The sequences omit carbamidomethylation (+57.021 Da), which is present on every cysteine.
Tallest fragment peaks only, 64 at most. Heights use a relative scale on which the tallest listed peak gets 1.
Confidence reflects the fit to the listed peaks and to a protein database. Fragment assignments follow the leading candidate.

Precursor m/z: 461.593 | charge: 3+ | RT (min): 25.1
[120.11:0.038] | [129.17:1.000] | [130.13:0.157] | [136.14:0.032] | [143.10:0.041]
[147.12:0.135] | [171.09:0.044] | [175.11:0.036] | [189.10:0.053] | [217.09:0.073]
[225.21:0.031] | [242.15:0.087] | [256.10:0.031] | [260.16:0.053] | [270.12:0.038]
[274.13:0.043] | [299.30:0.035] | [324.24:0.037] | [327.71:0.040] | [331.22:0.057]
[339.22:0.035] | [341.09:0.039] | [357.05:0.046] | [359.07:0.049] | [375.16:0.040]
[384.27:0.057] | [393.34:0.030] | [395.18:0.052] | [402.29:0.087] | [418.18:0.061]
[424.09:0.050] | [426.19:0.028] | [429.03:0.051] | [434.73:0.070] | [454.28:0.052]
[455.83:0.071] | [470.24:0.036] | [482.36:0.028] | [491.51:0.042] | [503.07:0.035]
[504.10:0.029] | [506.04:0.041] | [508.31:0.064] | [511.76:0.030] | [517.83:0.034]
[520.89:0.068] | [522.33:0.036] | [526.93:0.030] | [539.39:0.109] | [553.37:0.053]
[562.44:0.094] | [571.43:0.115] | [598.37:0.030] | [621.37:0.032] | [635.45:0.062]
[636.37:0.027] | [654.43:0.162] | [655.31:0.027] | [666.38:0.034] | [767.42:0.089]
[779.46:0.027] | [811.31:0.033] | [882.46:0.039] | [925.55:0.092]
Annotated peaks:
- y1, 147.12
- y2, 260.16
- y3, 331.22
- y4, 402.29
- y5, 539.39
- y6, 654.43
- y6^2, 327.71
- y7, 767.42
- y8^2, 434.73
- y9, 925.55
- y10^2, 520.89
- y11^2, 571.43
- y12^2, 635.45
- b2, 242.15
- b10^2, 526.93
- y1-18, 129.17
- y5-17, 522.33
- b2-17, 225.21
- b6-18, 598.37
- b11^2 or y11-18^2, 562.44
- y6+i, 655.31
Top candidate: LKTDGTIDHAALK [0.99]
Mods: none
Formula: C60H103N17O20
Explained intensity: 57%
Cleavages seen: 12 of 12
From protein: Large ribosomal subunit protein uL15 (rplO, A0A147J9D6)

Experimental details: The study's record names Rhizobium sp. Leaf68 and Sphingomonas sp. Leaf257. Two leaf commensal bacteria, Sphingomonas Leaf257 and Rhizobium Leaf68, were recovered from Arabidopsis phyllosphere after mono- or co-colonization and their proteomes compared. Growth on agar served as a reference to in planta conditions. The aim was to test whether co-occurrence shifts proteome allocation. Digestion was done with trypsin. Tandem mass spectra were obtained on Orbitrap Fusion by means of HCD fragmentation. The fragment scans are low resolution (about ±0.5 m/z).